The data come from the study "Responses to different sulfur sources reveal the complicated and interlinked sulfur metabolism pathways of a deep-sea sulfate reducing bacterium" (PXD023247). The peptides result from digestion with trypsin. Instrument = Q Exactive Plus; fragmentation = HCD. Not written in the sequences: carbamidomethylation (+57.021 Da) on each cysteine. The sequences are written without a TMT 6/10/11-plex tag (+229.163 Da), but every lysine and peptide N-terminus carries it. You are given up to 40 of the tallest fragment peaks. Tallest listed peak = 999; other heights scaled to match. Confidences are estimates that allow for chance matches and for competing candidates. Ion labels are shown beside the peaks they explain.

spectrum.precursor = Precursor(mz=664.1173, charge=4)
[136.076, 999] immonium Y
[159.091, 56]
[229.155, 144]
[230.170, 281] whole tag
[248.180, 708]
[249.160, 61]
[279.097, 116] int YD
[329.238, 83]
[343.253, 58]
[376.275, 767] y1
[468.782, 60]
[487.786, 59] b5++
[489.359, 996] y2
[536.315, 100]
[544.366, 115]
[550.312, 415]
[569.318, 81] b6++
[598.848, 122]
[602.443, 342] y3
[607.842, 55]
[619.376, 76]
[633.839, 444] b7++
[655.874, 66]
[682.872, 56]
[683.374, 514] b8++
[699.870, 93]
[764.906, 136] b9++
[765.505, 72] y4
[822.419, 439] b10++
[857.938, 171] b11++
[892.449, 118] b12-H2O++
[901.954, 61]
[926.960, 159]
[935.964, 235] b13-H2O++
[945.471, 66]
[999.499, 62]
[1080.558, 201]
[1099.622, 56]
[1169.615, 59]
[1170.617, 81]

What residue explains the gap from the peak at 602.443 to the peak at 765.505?
A difference of 163.062 is observed; it matches tyrosine (Y), residue mass 163.063.

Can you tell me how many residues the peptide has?
Peptide length = 17 residues.

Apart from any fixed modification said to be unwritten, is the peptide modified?
No, nothing to report.

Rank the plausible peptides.
GKDNTYEVYDASSYILK (confident)

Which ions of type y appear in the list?
y1, y2, y3 and y4.

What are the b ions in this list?
b5, b6, b7, b8, b9, b10 and b11.

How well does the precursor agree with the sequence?
The calculated m/z is 664.1137, so the error is +5.5 ppm.